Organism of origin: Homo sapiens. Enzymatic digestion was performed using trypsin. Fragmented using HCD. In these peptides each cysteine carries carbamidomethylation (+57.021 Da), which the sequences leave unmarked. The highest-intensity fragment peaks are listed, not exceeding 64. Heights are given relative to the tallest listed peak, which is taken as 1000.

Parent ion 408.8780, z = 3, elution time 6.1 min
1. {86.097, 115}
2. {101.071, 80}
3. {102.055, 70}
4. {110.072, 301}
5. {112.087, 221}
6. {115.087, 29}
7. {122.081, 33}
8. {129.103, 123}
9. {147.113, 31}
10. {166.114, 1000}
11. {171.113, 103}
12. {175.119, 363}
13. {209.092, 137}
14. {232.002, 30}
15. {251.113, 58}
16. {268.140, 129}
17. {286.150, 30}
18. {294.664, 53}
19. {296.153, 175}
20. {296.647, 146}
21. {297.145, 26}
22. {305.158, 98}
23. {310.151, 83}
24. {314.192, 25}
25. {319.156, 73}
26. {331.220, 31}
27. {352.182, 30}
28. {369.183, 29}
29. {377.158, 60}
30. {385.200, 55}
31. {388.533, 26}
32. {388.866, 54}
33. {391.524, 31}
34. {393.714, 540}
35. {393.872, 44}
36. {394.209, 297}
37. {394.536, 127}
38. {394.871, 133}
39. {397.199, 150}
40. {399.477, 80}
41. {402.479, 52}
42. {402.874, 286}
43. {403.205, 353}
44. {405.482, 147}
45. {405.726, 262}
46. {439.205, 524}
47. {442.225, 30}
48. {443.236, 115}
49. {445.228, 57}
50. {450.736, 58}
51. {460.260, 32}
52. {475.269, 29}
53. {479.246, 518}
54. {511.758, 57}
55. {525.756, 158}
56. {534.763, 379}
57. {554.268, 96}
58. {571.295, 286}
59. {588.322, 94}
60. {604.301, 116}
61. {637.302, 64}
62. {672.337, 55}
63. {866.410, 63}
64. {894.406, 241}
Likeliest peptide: (pyro)-QRGNPTQERR (near certain, 99%)
PTMs: cyclisation to pyroglutamate on the N-terminus
Formula: C48H81N21O17
Calculated monoisotopic mass: 1223.6119 Da
Intensity explained: 61%
Backbone bonds with an ion: 7 of 9
Measured neutral mass: 1223.612 Da
Residues the ladder does not order: Q1-R2, P5-T6
Assignments: imm. Q = 101.071, imm. E = 102.055, imm. R-NH3 = 112.087, y2++ = 166.114, y1 = 175.119, b2-NH3 = 251.113, b2 = 268.140, y4-NH3++ = 286.150, y4++ = 294.664, b6-H2O++ = 310.151, y2-NH3 = 314.192, b6++ = 319.156, y2 = 331.220, y6-NH3++ = 385.200, y6++ = 393.714, p-H2O+++ = 402.874, p-NH3+++ = 403.205, b4 = 439.205, y7-NH3++ = 442.225, y3-NH3 = 443.236, y7++ = 450.736, y3 = 460.260, y8++ = 479.246, b9++ = 525.756, y4-NH3 = 571.295, y4 = 588.322, b6 = 637.302, y5-NH3 = 672.337, a8 = 866.410, b8 = 894.406